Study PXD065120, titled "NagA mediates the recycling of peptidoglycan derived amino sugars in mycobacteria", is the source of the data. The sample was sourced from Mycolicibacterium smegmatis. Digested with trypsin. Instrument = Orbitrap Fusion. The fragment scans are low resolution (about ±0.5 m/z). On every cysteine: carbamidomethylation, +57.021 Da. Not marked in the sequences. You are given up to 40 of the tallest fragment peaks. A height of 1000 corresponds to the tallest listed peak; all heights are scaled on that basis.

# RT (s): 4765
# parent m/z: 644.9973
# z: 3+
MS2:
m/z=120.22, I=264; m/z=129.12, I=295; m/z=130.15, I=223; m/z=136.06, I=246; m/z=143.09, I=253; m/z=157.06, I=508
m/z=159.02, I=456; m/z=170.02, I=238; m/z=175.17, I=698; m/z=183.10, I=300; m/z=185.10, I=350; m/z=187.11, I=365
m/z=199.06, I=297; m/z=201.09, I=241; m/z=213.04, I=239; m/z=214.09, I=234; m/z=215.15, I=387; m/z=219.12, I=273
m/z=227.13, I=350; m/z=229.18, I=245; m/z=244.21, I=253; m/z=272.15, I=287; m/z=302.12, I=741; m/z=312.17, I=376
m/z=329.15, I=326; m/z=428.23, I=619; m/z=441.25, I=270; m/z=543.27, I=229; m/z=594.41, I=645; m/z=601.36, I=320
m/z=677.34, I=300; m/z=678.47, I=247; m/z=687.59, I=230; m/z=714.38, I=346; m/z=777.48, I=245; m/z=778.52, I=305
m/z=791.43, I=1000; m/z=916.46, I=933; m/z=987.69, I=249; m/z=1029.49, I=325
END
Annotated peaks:
mz,ion
175.17,y1
329.15,y3
428.23,y4
543.27,y5
272.15,y5++
791.43,y7
244.21,b4++
601.36,b5
714.38,b6
916.46,b8
1029.49,b9
157.06,y1-H2O
312.17,y3-NH3
129.12,a1
120.22,immonium F
ID: RTNDNLSDLIFTDVPGR (confidence 99%)
Mods: none
Molecular formula: C82H133N25O29
Monoisotopic mass: 1931.9701 Da
Explained intensity: 46%
Protein match: CRP-like cAMP-activated global transcriptional regulator (MSMEG_0539, A0QPW2)
Location: 133-149
Protein's organism: Mycolicibacterium smegmatis
Residues the ladder does not order: R1-D4, S7-D8, F11-T12, P15-G16